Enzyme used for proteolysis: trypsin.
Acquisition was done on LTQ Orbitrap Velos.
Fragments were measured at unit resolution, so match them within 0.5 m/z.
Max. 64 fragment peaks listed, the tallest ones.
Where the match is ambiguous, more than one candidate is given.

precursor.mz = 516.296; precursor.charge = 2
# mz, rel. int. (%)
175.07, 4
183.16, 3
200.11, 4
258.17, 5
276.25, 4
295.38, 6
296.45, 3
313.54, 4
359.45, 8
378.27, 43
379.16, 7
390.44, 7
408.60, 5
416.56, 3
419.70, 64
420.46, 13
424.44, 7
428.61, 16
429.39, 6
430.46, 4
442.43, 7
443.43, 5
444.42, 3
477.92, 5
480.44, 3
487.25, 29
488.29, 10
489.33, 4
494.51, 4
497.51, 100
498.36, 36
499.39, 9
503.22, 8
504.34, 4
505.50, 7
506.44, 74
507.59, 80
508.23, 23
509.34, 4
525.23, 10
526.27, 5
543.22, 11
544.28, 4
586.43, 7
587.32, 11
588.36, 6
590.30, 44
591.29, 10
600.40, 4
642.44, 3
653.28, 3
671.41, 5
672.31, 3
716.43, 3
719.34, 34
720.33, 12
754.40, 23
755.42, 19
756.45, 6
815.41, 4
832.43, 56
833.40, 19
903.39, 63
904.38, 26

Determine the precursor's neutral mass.
The value is 1030.577 Da, the product of (m/z − 1.00728) and 2.

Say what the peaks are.
y1 +R = 175.07 | y2 +T = 276.25 | y4 +IN = 503.22 | y5 +S = 590.30 | y6 +E = 719.34 | y7 +L = 832.43 | y8 +A = 903.39 | b2 +KA = 200.11 | b4 +LE = 442.43 | b6 +SI = 642.44 | y2-18 = 258.17 | y7-17 = 815.41 | b2-17 = 183.16 | parent-18^2 = 507.59 | parent-17^2 = 508.23 | y5+i = 591.29 | y6+i = 720.33 | y7+i = 833.40 | y8+i = 904.38

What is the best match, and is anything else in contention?
KALESINTR
ID confidence: 0.99

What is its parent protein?
Large ribosomal subunit protein eL30 (BEMITA_LOCUS5272, A0A9P0EZZ2), residues 9 to 17.

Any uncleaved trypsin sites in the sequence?
The peptide has 1, after K1.

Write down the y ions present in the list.
y1, y2, y4, y5, y6, y7 and y8.

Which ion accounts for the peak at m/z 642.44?
At m/z 642.44 the ion is b6, which denotes the first 6 residues (KALESI), charge 1+.